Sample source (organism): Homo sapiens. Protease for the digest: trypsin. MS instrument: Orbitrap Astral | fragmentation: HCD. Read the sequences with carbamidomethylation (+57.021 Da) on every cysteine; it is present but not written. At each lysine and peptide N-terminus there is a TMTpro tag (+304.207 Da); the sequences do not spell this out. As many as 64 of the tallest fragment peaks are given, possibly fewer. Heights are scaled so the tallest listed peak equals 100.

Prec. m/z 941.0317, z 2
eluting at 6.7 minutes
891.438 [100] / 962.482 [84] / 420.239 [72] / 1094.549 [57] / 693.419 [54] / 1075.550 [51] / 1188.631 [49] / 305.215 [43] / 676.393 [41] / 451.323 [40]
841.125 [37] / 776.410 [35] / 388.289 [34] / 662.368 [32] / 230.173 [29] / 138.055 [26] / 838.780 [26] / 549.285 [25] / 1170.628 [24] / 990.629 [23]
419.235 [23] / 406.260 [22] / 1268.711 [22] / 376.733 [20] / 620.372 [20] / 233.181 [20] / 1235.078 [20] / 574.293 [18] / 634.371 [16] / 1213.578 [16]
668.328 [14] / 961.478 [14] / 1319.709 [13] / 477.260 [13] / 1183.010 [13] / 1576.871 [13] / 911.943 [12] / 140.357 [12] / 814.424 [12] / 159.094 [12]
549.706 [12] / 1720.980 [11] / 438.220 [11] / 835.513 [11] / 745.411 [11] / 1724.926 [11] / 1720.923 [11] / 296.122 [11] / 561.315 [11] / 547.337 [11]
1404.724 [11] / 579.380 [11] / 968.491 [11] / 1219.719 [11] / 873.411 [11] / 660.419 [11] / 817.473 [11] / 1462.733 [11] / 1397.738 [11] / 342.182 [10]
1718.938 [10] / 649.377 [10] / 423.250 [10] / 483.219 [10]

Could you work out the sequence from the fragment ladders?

The 2+ precursor at m/z 941.0317 corresponds to a neutral mass of 1880.049 Da.

The y ions, taken from the C-terminus, build up from water plus a proton (19.018):
y1 451.323: +432.305 = K(+304.21)
y2 579.380: +128.057 = Q
y3 693.419: +114.039 = N
y? 990.629: +297.210 = an unresolved gap
Remaining mass between the last y ion and MH+: 890.43 = an unresolved gap

b series, reading in from the N-terminus, initial value a proton (1.007):
b1 420.239: +419.232 = D with the terminal +304.21
b2 549.285: +129.046 = E
b3 662.368: +113.083 = L/I
b4 776.410: +114.042 = N
b5 891.438: +115.028 = D
b6 962.482: +71.044 = A
b7 1075.550: +113.068 = L/I
b8 1188.631: +113.081 = L/I
Step from the last b ion to MH+ less water: 674.41 = an unresolved gap

DEINDALINQK is the matched peptide, and its calculated mass is 1880.050 Da. The mass differences alone cannot distinguish L from I.

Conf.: 99%
Peak annotations:
- 305.215: cleaved tag
- 420.239: b1
- 451.323: y1
- 549.285: b2
- 579.380: y2
- 634.371: a3
- 662.368: b3
- 676.393: y3-NH3
- 693.419: y3
- 776.410: b4
- 873.411: b5-H2O
- 891.438: b5
- 962.482: b6
- 990.629: y6
- 1075.550: b7
- 1170.628: b8-H2O
- 1188.631: b8
- 1219.719: y8